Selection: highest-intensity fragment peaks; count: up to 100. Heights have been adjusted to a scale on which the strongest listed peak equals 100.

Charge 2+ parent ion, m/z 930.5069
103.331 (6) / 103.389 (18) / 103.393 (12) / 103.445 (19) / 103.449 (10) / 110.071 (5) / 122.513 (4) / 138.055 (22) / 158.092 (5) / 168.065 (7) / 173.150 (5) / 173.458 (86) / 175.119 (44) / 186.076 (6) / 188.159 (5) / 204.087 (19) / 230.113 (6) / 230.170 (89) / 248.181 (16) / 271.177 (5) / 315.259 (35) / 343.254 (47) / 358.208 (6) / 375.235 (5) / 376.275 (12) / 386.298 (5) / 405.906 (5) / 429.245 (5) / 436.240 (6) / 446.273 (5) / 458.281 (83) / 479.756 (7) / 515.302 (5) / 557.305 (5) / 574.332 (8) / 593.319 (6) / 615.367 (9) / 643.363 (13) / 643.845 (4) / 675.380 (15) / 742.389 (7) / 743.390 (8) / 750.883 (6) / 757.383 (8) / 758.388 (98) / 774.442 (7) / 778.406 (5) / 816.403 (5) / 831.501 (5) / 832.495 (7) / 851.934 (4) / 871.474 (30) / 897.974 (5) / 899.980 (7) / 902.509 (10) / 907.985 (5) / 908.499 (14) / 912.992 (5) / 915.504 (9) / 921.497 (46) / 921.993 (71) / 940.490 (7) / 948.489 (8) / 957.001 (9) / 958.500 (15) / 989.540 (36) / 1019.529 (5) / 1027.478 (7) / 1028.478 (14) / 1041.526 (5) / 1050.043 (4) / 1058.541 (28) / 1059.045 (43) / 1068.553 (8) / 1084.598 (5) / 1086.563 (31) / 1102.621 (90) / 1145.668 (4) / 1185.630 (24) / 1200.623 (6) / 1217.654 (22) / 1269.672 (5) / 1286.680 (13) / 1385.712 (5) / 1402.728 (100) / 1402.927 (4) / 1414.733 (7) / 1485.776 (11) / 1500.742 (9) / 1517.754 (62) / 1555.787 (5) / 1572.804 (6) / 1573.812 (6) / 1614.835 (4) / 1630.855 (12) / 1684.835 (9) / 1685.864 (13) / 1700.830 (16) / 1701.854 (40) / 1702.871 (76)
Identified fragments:
175.12 → y1 +R
375.24 → y3 +SL
446.27 → y4 +A
574.33 → y5 +Q
675.38 → y6 +T
774.44 → y7 +V
902.51 → y8 +Q
989.54 → y9 +S
1102.62 → y10 +I
1217.65 → y11 +D
1402.73 → y13 +GQ
1517.75 → y14 +D
343.25 → b1 +(+229.16)-I
458.28 → b2 +D
515.30 → b3 +G
643.36 → b4 +Q
758.39 → b5 +D
871.47 → b6 +I
958.50 → b7 +S
1086.56 → b8 +Q
1185.63 → b9 +V
1286.68 → b10 +T
1414.73 → b11 +Q
1485.78 → b12 +A
1572.80 → b13 +S
158.09 → y1-NH3
271.18 → y2-NH3
358.21 → y3-NH3
429.25 → y4-NH3
557.31 → y5-NH3
1200.62 → y11-NH3
1385.71 → y13-NH3
1500.74 → y14-NH3
940.49 → b7-H2O
1068.55 → b8-H2O
1555.79 → b13-NH3
315.26 → a1
615.37 → a4
921.50 → prec-H2O(2+)
921.99 → prec-NH3(2+)
230.11 → internal TQ
230.17 → intact tag
1573.81 → b13 isotope
Proposed peptide: (+229.16)-IDGQDISQVTQASLR
How sure: confident, 99%
PTMs: a TMT 6/10/11-plex tag on the N-terminus; Formula: C75[13C]4H135N22[15N]O28; Precursor mass error: +2.2 ppm; Bonds covered: 14 of 14; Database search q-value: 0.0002; Source protein: ATP-binding cassette sub-family B member 6 (ABCB6, Q9NP58); Protein's organism: Homo sapiens; Order not fixed by the main ion series: none

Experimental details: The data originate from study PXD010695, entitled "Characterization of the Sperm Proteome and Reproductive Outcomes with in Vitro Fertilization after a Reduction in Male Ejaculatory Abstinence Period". Sample source (organism): Homo sapiens. Experimental condition: material: sperm from semen; clinical group: normal. For digestion, trypsin was used. Precursors were fragmented using HCD; instrument: Orbitrap Fusion.